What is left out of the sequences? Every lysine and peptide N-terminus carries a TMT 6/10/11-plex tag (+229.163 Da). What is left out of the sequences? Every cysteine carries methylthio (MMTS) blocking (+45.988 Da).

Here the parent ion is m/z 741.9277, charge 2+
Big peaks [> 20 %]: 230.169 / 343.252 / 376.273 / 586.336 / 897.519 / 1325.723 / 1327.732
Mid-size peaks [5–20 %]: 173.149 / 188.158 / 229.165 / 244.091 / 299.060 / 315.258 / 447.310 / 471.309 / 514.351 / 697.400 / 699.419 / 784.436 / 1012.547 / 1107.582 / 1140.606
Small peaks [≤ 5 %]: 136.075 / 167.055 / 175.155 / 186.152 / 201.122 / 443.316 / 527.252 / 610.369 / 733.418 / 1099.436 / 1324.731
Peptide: LQDISSYAK (99%)
Elemental formula: C61[13C]8H113N13[15N]2O20
Calculated mass: 1481.8495 Da
Mass error: -5.9 ppm
Backbone bonds with an ion: 8 of 8
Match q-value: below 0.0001
Observed mass: 1481.841 Da
Peak assignments: 376.27 = y_1 | 447.31 = y_2 | 610.37 = y_3 | 697.40 = y_4 | 784.44 = y_5 | 897.52 = y_6 | 1012.55 = y_7 | 1140.61 = y_8 | 343.25 = b_1 | 471.31 = b_2 | 586.34 = b_3 | 699.42 = b_4 | 1107.58 = b_8 | 315.26 = a_1 | 443.32 = a_2 | 733.42 = prec-NH3 2+ | 201.12 = int. IS | 244.09 = int. QD | 136.08 = imm Y | 230.17 = cleaved tag

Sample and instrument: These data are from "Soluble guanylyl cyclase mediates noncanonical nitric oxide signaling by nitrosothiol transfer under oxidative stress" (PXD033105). The study's record names Mus musculus and Rattus norvegicus. Digestion protease: trypsin. For these measurements the instrument was Q Exactive HF.